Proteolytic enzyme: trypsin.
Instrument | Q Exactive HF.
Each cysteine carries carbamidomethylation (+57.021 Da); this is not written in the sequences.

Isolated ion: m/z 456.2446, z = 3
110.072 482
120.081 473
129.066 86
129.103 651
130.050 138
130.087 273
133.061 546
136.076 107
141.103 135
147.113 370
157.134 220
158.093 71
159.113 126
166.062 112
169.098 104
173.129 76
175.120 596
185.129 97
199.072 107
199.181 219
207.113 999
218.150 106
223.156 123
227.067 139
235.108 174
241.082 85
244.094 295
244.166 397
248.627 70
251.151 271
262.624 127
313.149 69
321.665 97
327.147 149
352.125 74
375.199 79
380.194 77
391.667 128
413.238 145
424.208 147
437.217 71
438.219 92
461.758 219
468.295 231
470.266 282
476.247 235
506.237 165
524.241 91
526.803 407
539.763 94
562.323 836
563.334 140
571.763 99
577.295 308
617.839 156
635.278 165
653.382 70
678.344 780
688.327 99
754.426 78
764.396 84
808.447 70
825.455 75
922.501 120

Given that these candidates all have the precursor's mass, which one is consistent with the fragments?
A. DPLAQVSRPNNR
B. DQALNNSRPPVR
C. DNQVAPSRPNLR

It is B, DQALNNSRPPVR. In terms of matched b and y ions, the counts are 1 for A, 7 for B and 1 for C.

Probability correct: 99%
Peak identities: y1-NH3 = 158.093, y1 = 175.120, b2-NH3 = 227.067, b2 = 244.094, y7++ = 413.238, y4 = 468.295, y8++ = 470.266, y9++ = 526.803, y10++ = 562.323, y11-NH3++ = 617.839, y7-NH3 = 808.447